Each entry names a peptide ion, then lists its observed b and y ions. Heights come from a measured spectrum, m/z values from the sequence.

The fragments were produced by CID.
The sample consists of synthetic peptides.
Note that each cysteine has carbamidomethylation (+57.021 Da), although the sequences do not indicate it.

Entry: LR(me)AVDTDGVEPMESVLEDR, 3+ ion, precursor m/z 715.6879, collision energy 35
#1 285.174 : 1 (b5^2)
#2 290.146 : 5 (y2)
#3 316.174 : 1 (y5^2)
#4 355.245 : 2 (b3)
#5 359.690 : 2 (y6^2)
#6 393.211 : 1 (b7^2)
#7 419.188 : 11 (y3)
#8 421.722 : 7 (b8^2)
#9 424.211 : 2 (y7^2)
#10 454.314 : 5 (b4)
#11 471.256 : 13 (b9^2)
#12 489.732 : 2 (y8^2)
#13 532.273 : 19 (y4)
#14 535.777 : 39 (b10^2)
#15 538.258 : 100 (y9^2)
#16 569.341 : 4 (b5)
#17 584.304 : 5 (b11^2)
#18 602.779 : 15 (y10^2)
#19 631.341 : 7 (y5)
#20 649.824 : 8 (b12^2)
#21 652.314 : 5 (y11^2)
#22 670.388 : 6 (b6)
#23 680.824 : 12 (y12^2)
#24 738.338 : 2 (y13^2)
#25 757.861 : 8 (b14^2)
#26 785.415 : 4 (b7)
#27 788.862 : 3 (y14^2)
#28 807.396 : 14 (b15^2)
#29 842.437 : 10 (b8)
#30 846.375 : 3 (y15^2)
#31 847.416 : 8 (y7)
#32 863.938 : 14 (b16^2)
#33 895.909 : 3 (y16^2)
#34 928.459 : 3 (b17^2)
#35 931.428 : 2 (y17^2)
#36 941.505 : 16 (b9)
#37 978.456 : 4 (y8)
#38 985.972 : 4 (b18^2)
#39 1016.486 : 2 (y18^2)
#40 1070.548 : 40 (b10)
#41 1075.509 : 41 (y9)
#42 1204.551 : 6 (y10)

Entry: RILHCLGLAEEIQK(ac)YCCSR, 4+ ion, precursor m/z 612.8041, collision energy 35
#1 260.671 : 1 (b4^2)
#2 262.151 : 2 (y2)
#3 291.610 : 2 (y4^2)
#4 373.141 : 8 (y5^2)
#5 397.229 : 2 (b6^2)
#6 422.182 : 8 (y3)
#7 425.739 : 2 (b7^2)
#8 429.194 : 1 (y9^3)
#9 431.564 : 3 (b11^3)
#10 458.194 : 9 (y6^2)
#11 469.259 : 9 (b12^3)
#12 482.281 : 6 (b8^2)
#13 495.887 : 1 (y11^3)
#14 511.945 : 1 (b13^3)
#15 517.800 : 4 (b9^2)
#16 520.335 : 2 (b4)
#17 522.224 : 20 (y7^2)
#18 552.589 : 1 (y13^3)
#19 568.647 : 100 (b14^3)
#20 578.766 : 4 (y8^2)
#21 582.212 : 25 (y4)
#22 590.283 : 3 (y14^3)
#23 623.001 : 5 (b15^3)
#24 646.843 : 58 (b11^2)
#25 676.345 : 3 (b16^3)
#26 689.313 : 2 (y16^3)
#27 703.385 : 25 (b12^2)
#28 727.008 : 1 (y17^3)
#29 729.688 : 3 (b17^3)
#30 745.276 : 31 (y5)
#31 758.699 : 5 (b18^3)
#32 767.414 : 19 (b13^2)
#33 799.869 : 1 (y12^2)
#34 828.379 : 2 (y13^2)
#35 852.467 : 29 (b14^2)
#36 915.381 : 14 (y6)
#37 933.998 : 4 (b15^2)
#38 1014.014 : 2 (b16^2)
#39 1043.440 : 5 (y7)

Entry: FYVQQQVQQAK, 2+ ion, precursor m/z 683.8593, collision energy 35
#1 218.150 : 8 (y2)
#2 311.139 : 67 (b2)
#3 346.208 : 24 (y3)
#4 410.207 : 25 (b3)
#5 415.230 : 2 (y7^2)
#6 474.267 : 69 (y4)
#7 479.259 : 14 (y8^2)
#8 528.793 : 79 (y9^2)
#9 538.266 : 22 (b4)
#10 573.336 : 58 (y5)
#11 610.325 : 15 (y10^2)
#12 666.325 : 39 (b5)
#13 701.394 : 57 (y6)
#14 794.383 : 27 (b6)
#15 829.453 : 99 (y7)
#16 893.452 : 54 (b7)
#17 957.511 : 100 (y8)
#18 1021.510 : 33 (b8)
#19 1056.580 : 64 (y9)
#20 1149.569 : 25 (b9)
#21 1219.643 : 2 (y10)
#22 1220.606 : 33 (b10)

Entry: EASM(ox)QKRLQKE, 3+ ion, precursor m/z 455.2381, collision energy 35
#1 148.060 : 7 (y1)
#2 201.087 : 1 (b2)
#3 259.153 : 1 (y4^2)
#4 276.155 : 3 (y2)
#5 288.119 : 2 (b3)
#6 337.203 : 3 (y5^2)
#7 401.251 : 4 (y6^2)
#8 404.214 : 1 (y3)
#9 424.208 : 5 (b7^2)
#10 465.280 : 3 (y7^2)
#11 480.750 : 2 (b8^2)
#12 517.298 : 2 (y4)
#13 538.798 : 14 (y8^2)
#14 544.779 : 16 (b9^2)
#15 563.213 : 1 (b5)
#16 582.314 : 56 (y9^2)
#17 608.827 : 72 (b10^2)
#18 617.832 : 100 (y10^2)

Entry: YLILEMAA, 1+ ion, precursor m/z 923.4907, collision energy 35
#1 390.239 : 2 (b3)
#2 503.323 : 2 (b4)
#3 534.259 : 4 (y5)
#4 632.365 : 16 (b5)
#5 647.343 : 2 (y6)
#6 763.406 : 42 (b6)
#7 834.443 : 100 (b7)

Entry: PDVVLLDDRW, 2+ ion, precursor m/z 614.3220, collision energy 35
#1 213.087 : 28 (b2)
#2 312.155 : 44 (b3)
#3 361.198 : 16 (y2)
#4 411.224 : 28 (b4)
#5 476.225 : 32 (y3)
#6 508.282 : 8 (y8^2)
#7 512.277 : 32 (b9^2)
#8 524.308 : 52 (b5)
#9 565.796 : 12 (y9^2)
#10 591.252 : 100 (y4)
#11 637.392 : 24 (b6)
#12 704.336 : 88 (y5)
#13 752.419 : 24 (b7)
#14 817.420 : 100 (y6)
#15 867.446 : 12 (b8)
#16 916.489 : 40 (y7)
#17 1015.557 : 16 (y8)
#18 1023.547 : 12 (b9)

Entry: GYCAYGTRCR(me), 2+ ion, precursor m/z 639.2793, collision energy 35
#1 189.135 : 19 (y1)
#2 221.092 : 18 (b2)
#3 332.171 : 19 (y5^2)
#4 349.165 : 38 (y2)
#5 381.123 : 100 (b3)
#6 413.703 : 41 (y6^2)
#7 449.222 : 47 (y7^2)
#8 452.160 : 24 (b4)
#9 465.200 : 8 (b8^2)
#10 505.266 : 17 (y3)
#11 529.237 : 50 (y8^2)
#12 545.216 : 5 (b9^2)
#13 606.314 : 32 (y4)
#14 610.769 : 14 (y9^2)
#15 615.223 : 32 (b5)
#16 663.336 : 36 (y5)
#17 672.245 : 7 (b6)
#18 826.399 : 26 (y6)
#19 897.436 : 12 (y7)
#20 929.393 : 57 (b8)
#21 1057.467 : 2 (y8)
#22 1089.424 : 57 (b9)

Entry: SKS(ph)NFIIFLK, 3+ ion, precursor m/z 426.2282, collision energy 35
#1 130.602 : 1 (y2^2)
#2 147.113 : 3 (y1)
#3 260.197 : 5 (y2)
#4 260.678 : 15 (y4^2)
#5 317.220 : 12 (y5^2)
#6 322.626 : 11 (b5^2)
#7 379.168 : 30 (b6^2)
#8 383.133 : 6 (b3)
#9 390.755 : 5 (y6^2)
#10 407.265 : 29 (y3)
#11 435.710 : 1 (b7^2)
#12 497.176 : 2 (b4)
#13 509.244 : 1 (b8^2)
#14 520.349 : 100 (y4)
#15 565.786 : 2 (b9^2)
#16 595.323 : 2 (y9^2)
#17 633.433 : 17 (y5)
#18 644.244 : 15 (b5)
#19 757.328 : 5 (b6)